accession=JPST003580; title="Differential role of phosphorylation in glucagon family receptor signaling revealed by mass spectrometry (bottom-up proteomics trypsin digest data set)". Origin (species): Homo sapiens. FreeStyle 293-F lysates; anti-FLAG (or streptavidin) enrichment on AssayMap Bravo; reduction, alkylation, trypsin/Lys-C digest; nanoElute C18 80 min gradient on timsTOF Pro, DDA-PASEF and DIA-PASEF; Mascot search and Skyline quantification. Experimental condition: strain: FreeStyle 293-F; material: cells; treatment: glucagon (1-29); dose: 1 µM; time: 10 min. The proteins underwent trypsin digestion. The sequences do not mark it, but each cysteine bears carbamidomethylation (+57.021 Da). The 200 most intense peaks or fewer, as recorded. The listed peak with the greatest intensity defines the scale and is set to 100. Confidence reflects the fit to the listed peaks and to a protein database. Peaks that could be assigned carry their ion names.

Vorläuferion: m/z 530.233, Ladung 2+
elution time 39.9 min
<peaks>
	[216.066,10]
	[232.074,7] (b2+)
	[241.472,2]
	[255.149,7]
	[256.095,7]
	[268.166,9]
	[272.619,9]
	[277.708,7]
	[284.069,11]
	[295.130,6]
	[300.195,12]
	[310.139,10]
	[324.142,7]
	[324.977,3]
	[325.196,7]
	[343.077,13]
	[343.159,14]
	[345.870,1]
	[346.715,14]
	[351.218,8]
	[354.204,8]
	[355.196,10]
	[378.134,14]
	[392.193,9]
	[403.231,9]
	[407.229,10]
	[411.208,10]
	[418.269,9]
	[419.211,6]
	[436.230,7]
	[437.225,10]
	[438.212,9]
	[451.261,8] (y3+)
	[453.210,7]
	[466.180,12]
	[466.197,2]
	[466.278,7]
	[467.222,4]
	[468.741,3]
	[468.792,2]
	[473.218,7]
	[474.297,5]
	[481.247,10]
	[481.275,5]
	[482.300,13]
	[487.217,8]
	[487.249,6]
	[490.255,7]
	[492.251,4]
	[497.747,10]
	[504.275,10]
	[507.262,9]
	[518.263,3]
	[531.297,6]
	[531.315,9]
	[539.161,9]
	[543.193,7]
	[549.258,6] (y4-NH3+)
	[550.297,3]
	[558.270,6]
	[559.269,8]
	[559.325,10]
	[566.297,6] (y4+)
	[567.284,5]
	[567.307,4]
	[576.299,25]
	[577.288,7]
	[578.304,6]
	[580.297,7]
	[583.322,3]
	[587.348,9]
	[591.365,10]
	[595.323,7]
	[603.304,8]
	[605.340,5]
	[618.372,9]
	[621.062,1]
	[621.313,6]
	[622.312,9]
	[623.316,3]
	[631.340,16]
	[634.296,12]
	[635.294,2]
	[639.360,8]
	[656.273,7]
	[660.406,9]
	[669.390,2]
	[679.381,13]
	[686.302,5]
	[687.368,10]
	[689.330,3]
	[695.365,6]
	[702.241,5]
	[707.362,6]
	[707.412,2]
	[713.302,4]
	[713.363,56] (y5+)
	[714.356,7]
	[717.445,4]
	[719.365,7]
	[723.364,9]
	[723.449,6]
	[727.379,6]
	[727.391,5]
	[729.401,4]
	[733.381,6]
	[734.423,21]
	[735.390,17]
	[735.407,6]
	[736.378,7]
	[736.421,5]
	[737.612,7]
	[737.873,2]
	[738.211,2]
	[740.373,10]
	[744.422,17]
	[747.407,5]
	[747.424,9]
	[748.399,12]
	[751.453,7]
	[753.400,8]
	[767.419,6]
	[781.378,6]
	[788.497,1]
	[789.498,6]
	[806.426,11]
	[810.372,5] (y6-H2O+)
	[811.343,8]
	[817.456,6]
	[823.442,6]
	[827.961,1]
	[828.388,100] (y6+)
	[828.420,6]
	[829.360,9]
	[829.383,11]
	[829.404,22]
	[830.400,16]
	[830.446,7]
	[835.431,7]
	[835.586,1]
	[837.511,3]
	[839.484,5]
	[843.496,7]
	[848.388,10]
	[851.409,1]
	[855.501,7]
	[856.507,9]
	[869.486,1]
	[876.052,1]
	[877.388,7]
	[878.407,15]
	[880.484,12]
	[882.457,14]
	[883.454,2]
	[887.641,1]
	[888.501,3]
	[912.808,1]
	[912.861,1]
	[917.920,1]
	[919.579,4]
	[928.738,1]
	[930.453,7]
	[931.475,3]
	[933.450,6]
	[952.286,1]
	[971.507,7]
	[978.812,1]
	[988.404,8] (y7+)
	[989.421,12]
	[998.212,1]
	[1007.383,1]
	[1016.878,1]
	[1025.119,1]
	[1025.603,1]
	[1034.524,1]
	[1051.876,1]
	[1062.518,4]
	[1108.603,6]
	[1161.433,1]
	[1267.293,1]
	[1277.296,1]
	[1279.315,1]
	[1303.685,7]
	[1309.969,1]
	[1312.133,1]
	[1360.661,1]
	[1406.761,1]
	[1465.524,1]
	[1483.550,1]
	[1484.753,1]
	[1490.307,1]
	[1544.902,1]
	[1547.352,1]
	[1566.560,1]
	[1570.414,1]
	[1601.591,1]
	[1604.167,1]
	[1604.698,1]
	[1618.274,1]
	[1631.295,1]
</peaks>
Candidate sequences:
1. ACDFDYLR (fairly high, 95%)
Modified residues: only the fixed ones
Chemical formula: C46H66N12O15S
Calculated mass: 1058.4491 Da
Matched intensity: 14%
Bond coverage: 5 of 7
Protein match: Beta-galactosidase (GLB1, P16278)
Position in protein: 194-201
Species: Homo sapiens